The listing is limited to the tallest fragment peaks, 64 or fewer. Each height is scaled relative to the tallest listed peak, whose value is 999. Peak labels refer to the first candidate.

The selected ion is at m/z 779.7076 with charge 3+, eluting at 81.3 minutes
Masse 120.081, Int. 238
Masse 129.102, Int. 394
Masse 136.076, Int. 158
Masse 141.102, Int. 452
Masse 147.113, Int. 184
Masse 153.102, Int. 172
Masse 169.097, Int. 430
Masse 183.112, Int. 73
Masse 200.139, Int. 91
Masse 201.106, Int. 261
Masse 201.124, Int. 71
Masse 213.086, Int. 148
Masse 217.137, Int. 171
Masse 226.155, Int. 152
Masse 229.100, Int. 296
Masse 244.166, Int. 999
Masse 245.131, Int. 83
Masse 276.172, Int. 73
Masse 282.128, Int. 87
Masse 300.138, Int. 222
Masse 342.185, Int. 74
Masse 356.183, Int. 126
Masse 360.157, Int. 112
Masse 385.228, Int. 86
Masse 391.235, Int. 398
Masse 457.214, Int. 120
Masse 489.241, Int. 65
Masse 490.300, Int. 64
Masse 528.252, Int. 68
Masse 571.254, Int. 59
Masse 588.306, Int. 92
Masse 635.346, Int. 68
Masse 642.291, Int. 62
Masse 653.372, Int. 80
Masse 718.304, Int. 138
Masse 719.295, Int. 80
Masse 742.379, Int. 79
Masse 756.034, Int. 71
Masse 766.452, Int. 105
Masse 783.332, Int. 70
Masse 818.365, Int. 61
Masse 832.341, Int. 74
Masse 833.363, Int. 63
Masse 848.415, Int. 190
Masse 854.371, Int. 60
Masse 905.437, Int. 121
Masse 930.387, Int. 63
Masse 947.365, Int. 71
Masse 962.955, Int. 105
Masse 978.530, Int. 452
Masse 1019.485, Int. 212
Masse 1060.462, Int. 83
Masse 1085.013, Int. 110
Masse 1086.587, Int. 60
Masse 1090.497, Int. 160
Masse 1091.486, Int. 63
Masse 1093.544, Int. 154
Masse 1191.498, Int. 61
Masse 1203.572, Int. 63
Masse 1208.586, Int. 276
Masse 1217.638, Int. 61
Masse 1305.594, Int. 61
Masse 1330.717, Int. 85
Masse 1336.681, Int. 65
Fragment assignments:
147.113  y1 +K
244.166  y2 +P
391.235  y3 +F
490.300  y4 +V
653.372  y5 +Y
766.452  y6 +L
978.530  y8 +PD
1093.544  y9 +D
1208.586  y10 +D
1336.681  y11 +K
742.379  y12++ +F
848.415  y14++ +PD
905.437  y15++ +N
962.955  y16++ +D
1019.485  y17++ +I
1085.013  y18++ +M
756.034  y19+++ +P
169.097  b2 +AP
300.138  b3 +M
528.252  b5 +ID
642.291  b6 +N
854.371  b8 +PD
129.102  y1-H2O
226.155  y2-H2O
282.128  b3-H2O
141.102  a2
201.106  internal-PM-CO
213.086  internal-PD
217.137  internal-MI-CO
229.100  internal-PM
245.131  internal-MI
276.172  internal-FK
342.185  internal-PMI
360.157  internal-MID
457.214  internal-PMID
571.254  internal-PMIDN
588.306  internal-PDLYV
718.304  internal-PDFKDD
120.081  imm F
136.076  imm Y
What it could be:
1) APMIDNPDFKDDPDLYVFPK [very strong]
Modifications: none
Calculated mass: 2336.1035 Da
Mass error: -1.1 ppm
Intensity explained: 80%
Cleavages seen: 17 of 19
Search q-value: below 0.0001
Source protein: Calreticulin (A0A3Q7ENN1)
Organism: Solanum lycopersicum
Measured neutral mass: 2336.101 Da
Stretches of unproven order: P7-D8, P13-D14

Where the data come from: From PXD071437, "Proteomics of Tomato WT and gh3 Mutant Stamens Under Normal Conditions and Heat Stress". Sample source (organism): Solanum lycopersicum. Conditions of this sample: strain: Micro-Tom; material: stamens from 10 mm floral buds. Proteins were subjected to digestion with trypsin. Instrument used: Q Exactive.